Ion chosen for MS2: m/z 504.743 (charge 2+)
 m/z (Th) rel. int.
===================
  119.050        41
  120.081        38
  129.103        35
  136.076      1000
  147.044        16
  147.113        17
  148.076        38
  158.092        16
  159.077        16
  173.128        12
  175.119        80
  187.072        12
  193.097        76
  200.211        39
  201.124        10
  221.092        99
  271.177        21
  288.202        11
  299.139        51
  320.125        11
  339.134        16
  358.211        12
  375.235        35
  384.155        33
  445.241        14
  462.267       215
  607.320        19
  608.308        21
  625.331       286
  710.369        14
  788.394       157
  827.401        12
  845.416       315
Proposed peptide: YGYYSSLR
Estimated probability: 99%
PTMs: none
Theoretical neutral mass: 1007.4712 Da
Bonds covered: 7 of 7
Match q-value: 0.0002
Organism: Tenebrio molitor
Peak identities: 175.119 = y1, 288.202 = y2, 375.235 = y3, 462.267 = y4, 625.331 = y5, 788.394 = y6, 845.416 = y7, 221.092 = b2, 384.155 = b3, 158.092 = y1-NH3, 271.177 = y2-NH3, 358.211 = y3-NH3, 445.241 = y4-NH3, 607.320 = y5-H2O, 608.308 = y5-NH3, 827.401 = y7-H2O, 193.097 = a2, 173.128 = internal SL-CO, 201.124 = internal SL, 136.076 = immonium Y

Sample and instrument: Taxonomy: Tenebrio molitor. Conditions of this sample: material: ovary; time: 1 days post-eclosion. The peptides come from proteins digested with trypsin. The spectra come from Q Exactive HF, and fragmentation was by HCD.